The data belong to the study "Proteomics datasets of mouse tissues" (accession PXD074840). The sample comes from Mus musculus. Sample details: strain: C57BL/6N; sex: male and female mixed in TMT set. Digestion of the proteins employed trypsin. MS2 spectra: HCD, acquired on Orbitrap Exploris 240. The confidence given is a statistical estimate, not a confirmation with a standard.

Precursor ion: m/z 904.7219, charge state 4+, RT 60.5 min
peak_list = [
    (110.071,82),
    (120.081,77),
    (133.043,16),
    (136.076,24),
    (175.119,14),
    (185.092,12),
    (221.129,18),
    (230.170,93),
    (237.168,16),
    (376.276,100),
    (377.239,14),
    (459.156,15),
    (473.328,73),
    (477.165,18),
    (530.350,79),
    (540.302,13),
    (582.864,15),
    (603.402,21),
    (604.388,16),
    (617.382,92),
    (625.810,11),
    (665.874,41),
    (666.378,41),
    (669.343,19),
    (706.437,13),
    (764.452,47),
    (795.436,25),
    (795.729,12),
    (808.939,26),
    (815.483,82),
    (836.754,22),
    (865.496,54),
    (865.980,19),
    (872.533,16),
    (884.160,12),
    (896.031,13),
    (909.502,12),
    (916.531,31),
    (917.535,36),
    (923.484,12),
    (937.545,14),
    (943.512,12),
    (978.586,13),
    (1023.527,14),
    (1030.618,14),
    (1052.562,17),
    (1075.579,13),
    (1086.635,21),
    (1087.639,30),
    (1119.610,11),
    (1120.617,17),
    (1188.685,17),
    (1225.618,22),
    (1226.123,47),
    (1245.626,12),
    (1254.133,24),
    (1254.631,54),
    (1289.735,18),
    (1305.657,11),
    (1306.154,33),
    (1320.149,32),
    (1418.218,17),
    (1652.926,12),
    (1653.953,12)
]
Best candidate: (tmt)-RYRLPSNVDQSALSC(cam)SLSADGMLTFSGPK(tmt) 0.90
Elemental formula: C150[13C]8H257N41[15N]2O49S2; Calculated mass: 3614.8591 Da; Precursor mass error: -0.2 ppm; Matched intensity: 52%; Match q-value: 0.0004; From protein: Alpha-crystallin A chain (Cryaa, P24622); Position in protein: 140-168; Species: Mus musculus; Neutral mass: 3614.858 Da
Marked peaks: 376.276 is y_1 | 473.328 is y_2 | 237.168 is y_2++ | 530.350 is y_3 | 617.382 is y_4 | 764.452 is y_5 | 865.496 is y_6 | 978.586 is y_7 | 665.874 is b_9++ | 808.939 is b_12++ | 1225.618 is b_20++ | 1254.133 is b_21++ | 1023.527 is b_16-H2O++ | 1245.626 is b_21-NH3++ | 120.081 is imm F | 133.043 is imm C(cam) | 136.076 is imm Y | 230.170 is tag ion | 666.378 is b_9++ isotope | 1226.123 is b_20++ isotope | 1254.631 is b_21++ isotope